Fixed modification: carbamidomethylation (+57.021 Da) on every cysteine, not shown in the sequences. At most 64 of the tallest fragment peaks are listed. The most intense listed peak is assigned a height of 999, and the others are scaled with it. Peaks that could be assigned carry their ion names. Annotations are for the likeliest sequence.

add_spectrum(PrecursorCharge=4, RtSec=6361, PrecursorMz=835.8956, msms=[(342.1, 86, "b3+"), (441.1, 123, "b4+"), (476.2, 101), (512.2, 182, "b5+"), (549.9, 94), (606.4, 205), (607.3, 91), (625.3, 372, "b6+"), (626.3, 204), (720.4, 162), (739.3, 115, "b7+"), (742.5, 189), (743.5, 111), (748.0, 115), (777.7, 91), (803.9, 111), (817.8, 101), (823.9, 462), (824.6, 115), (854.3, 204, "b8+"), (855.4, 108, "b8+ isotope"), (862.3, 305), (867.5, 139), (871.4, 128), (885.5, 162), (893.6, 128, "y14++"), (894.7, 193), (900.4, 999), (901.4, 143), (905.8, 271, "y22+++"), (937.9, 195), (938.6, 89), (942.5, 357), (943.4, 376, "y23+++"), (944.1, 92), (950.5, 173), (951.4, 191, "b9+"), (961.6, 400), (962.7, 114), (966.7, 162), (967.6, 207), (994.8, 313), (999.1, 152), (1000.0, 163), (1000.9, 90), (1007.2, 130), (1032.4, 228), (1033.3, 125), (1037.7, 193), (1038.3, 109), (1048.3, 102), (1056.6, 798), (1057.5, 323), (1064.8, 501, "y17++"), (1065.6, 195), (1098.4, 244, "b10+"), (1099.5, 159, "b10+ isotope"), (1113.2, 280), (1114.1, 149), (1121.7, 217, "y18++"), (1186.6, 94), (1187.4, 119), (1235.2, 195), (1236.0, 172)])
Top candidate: VEIVAINDPFIDLN(deam)YM(ox)VYMFQYDSTHGK picked at isotope +1
Chance of being right: 0.85
Modified residues: deamidation on N14 and oxidation on M16; Formula: C153H223N33O47S2; Calculated monoisotopic mass: 3338.5516 Da; Bonds covered: 10 of 27; Observed mass: 3339.553 Da (M+1 peak); Residues the ladder does not order: V1-I3, D12-N14, Y15-K28

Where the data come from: The proteins had been digested by trypsin. Fragmentation: CID. Expect fragment mass errors of up to 0.5 m/z.